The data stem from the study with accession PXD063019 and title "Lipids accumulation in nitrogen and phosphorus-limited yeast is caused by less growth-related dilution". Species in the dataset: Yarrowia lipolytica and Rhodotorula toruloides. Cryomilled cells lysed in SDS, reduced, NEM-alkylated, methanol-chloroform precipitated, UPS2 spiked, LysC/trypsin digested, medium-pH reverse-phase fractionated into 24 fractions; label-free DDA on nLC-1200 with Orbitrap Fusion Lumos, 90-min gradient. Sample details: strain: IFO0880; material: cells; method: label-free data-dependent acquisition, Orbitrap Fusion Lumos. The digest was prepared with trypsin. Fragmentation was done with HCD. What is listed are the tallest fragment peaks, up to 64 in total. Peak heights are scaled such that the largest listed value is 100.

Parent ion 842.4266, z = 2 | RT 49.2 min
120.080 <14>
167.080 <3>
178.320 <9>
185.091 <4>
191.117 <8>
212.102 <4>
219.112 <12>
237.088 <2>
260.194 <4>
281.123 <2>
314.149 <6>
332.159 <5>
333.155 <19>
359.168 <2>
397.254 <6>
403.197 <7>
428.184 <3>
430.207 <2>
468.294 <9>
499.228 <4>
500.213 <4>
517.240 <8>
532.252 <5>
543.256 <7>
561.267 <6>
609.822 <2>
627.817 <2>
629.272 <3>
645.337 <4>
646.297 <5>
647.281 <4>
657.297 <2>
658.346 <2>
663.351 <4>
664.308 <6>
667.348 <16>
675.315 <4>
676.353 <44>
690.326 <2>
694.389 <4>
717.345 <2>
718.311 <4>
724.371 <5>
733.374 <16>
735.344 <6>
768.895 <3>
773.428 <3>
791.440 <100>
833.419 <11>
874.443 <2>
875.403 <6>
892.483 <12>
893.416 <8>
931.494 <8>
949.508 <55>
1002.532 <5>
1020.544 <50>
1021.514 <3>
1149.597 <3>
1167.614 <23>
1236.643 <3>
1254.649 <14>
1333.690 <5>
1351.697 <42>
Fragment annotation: 791.440 y7; 949.508 y9; 1020.544 y10; 676.353 y13^2; 1351.697 y13; 1167.614 y11; 333.155 b3; 667.348 y13-H2O^2; 733.374 y14^2; 120.080 Imm-F; 1254.649 y12; 892.483 y8; 219.112 b2; 833.419 prec-H2O^2; 468.294 y4; 517.240 b5; 931.494 y9-H2O; 191.117 a2; 893.416 b9; 403.197 internal PSFA; 314.149 internal PSF-H2O; 875.403 b9-H2O; 397.254 y3; 664.308 b6; 561.267 internal PSFAGT; 735.344 b7; 532.252 internal PPEAH; 332.159 internal PSF; 1333.690 y13-H2O; 1002.532 y10-H2O; 724.371 y14-H2O^2; 646.297 b6-H2O; 694.389 y6; 212.102 internal NP; 500.213 b5-NH3; 185.091 internal PS; 499.228 b5-H2O; 647.281 b6-NH3; 718.311 b7-NH3; 645.337 internal PPEAHL; 260.194 y2; 167.080 internal PS-H2O; 1236.643 y12-H2O; 773.428 y7-H2O; 1149.597 y11-H2O; 768.895 y15^2; 430.207 b4
Suggested sequence: FANPSFAGTPPEAHLK (0.99)
Modified residues: none; Monoisotopic mass: 1682.8417 Da; Backbone bonds with an ion: 13 of 15; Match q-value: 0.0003; Order taken from the database: P11-E12, L15-K16